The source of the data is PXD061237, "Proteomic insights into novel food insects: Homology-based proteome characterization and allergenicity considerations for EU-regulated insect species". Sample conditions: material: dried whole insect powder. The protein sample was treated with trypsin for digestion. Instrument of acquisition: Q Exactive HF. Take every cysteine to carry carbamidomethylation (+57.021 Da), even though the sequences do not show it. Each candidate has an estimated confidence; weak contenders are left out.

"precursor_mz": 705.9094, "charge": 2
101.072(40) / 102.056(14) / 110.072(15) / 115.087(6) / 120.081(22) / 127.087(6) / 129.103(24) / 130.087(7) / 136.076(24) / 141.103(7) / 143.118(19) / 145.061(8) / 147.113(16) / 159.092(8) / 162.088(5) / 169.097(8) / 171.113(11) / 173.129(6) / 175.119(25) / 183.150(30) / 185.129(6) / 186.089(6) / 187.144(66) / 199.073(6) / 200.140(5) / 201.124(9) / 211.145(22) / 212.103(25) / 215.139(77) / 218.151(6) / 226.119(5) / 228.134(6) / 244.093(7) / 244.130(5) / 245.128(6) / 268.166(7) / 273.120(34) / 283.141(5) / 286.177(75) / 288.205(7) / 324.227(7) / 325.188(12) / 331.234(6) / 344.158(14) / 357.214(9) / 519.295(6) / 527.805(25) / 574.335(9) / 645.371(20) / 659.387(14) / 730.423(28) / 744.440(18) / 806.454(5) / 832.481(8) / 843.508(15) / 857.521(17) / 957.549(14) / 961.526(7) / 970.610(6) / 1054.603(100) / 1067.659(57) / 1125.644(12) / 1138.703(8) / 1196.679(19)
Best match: SGQAPILVATAVAGR (confidence 99%)
Modifications: none
Elemental formula: C61H107N19O19
Theoretical neutral mass: 1409.7991 Da
Mass error: +3.7 ppm
Backbone bonds with an ion: 9 of 14
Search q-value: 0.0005
Measured neutral mass: 1409.804 Da
Stretches of unproven order: S1-G2, T10-G14
Fragment matches:
101.072(40) (Imm-Q) / 102.056(14) (?) / 110.072(15) (?) / 115.087(6) (?) / 120.081(22) (?) / 127.087(6) (?) / 129.103(24) (?) / 130.087(7) (?) / 136.076(24) (?) / 141.103(7) (?) / 143.118(19) (?) / 145.061(8) (b2) / 147.113(16) (?) / 159.092(8) (?) / 162.088(5) (?) / 169.097(8) (?) / 171.113(11) (?) / 173.129(6) (?) / 175.119(25) (y1) / 183.150(30) (?) / 185.129(6) (?) / 186.089(6) (?) / 187.144(66) (?) / 199.073(6) (?) / 200.140(5) (?) / 201.124(9) (?) / 211.145(22) (?) / 212.103(25) (?) / 215.139(77) (?) / 218.151(6) (?) / 226.119(5) (?) / 228.134(6) (?) / 244.093(7) (?) / 244.130(5) (?) / 245.128(6) (a3) / 268.166(7) (?) / 273.120(34) (b3) / 283.141(5) (?) / 286.177(75) (?) / 288.205(7) (?) / 324.227(7) (?) / 325.188(12) (?) / 331.234(6) (?) / 344.158(14) (b4) / 357.214(9) (?) / 519.295(6) (?) / 527.805(25) (?) / 574.335(9) (y6) / 645.371(20) (y7) / 659.387(14) (?) / 730.423(28) (?) / 744.440(18) (y8) / 806.454(5) (?) / 832.481(8) (?) / 843.508(15) (?) / 857.521(17) (y9) / 957.549(14) (?) / 961.526(7) (?) / 970.610(6) (y10) / 1054.603(100) (?) / 1067.659(57) (y11) / 1125.644(12) (?) / 1138.703(8) (y12) / 1196.679(19) (?)